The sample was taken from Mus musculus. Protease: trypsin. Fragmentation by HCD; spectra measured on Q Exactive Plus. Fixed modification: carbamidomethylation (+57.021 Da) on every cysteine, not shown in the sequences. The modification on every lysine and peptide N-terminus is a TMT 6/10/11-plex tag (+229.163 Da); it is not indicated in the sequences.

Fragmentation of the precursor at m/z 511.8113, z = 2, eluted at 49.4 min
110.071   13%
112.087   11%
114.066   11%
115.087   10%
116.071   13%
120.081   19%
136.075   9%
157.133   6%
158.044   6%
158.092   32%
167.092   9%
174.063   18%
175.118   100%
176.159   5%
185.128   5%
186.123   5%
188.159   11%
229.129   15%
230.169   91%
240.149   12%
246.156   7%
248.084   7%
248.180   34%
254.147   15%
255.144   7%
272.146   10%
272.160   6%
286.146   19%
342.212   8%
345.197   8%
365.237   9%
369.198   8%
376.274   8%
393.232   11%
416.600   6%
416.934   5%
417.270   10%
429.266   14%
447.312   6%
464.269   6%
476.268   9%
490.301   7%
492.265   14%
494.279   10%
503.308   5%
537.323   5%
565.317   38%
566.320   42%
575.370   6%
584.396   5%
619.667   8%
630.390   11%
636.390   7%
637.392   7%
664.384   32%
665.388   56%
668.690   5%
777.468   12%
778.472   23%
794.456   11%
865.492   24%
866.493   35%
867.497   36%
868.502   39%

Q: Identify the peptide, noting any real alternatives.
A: {"YTAVLAR": 0.99}

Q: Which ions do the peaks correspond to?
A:
175.12	y1
246.16	y2
630.39	y6
393.23	b1
494.28	b2
565.32	b3
664.38	b4
777.47	b5
158.09	y1-NH3
229.13	y2-NH3
342.21	y3-NH3
476.27	b2-H2O
365.24	a1
537.32	a3
636.39	a4
254.15	internal TAV-H2O
272.16	internal TAV
112.09	Imm-R-NH3
136.08	Imm-Y
230.17	whole tag

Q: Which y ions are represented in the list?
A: y1, y2 and y6.

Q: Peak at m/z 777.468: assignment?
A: The ion observed at m/z 777.468 is b5. It represents the first 5 residues (YTAVL), charge 1+.